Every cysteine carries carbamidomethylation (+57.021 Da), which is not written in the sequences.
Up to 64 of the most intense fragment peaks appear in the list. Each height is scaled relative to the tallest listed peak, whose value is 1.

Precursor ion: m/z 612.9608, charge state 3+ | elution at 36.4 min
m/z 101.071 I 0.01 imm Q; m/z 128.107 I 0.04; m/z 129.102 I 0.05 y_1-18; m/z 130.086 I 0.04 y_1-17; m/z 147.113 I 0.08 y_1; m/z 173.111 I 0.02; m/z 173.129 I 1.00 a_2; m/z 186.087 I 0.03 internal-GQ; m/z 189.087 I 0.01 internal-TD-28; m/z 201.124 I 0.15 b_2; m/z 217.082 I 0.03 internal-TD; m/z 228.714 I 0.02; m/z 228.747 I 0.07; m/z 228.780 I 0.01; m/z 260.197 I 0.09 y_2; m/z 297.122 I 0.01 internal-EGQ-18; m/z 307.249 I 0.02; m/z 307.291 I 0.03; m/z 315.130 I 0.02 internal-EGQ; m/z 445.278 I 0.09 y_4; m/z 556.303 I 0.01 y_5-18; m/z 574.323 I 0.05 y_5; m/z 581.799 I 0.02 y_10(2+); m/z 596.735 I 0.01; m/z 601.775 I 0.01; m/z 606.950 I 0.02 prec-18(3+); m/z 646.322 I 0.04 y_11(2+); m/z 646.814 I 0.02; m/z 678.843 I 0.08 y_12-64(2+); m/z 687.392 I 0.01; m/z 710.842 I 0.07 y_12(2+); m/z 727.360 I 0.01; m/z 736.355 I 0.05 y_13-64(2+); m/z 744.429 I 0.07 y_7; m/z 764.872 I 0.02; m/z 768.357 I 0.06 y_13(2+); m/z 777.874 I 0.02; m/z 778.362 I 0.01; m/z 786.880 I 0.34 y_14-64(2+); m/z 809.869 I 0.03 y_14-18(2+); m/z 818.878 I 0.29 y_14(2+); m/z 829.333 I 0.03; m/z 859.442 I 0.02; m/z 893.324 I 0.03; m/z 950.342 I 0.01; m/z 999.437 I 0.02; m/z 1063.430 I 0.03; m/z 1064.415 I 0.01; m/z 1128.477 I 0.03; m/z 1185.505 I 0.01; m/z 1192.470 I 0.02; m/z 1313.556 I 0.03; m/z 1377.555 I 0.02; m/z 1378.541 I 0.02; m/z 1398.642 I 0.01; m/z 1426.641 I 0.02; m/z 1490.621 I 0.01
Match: SITDEERM[Oxidation]DGLEGQLK (99%)
Monoisotopic mass: 1835.8571 Da
Error: +1.9 ppm
Share of listed intensity explained: 81%
Cleavages seen: 10 of 15
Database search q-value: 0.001
Observed mass: 1835.861 Da
Stretches of unproven order: S1-I2, R7-D9, G10-L11, G13-Q14

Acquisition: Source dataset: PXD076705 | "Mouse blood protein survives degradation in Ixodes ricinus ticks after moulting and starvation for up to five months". Material from Ixodes ricinus was analysed. Experimental condition: material: whole tick protein extract (pooled ticks). Proteins were cut into peptides with trypsin. Fragmentation by HCD; spectra measured on Q Exactive HF.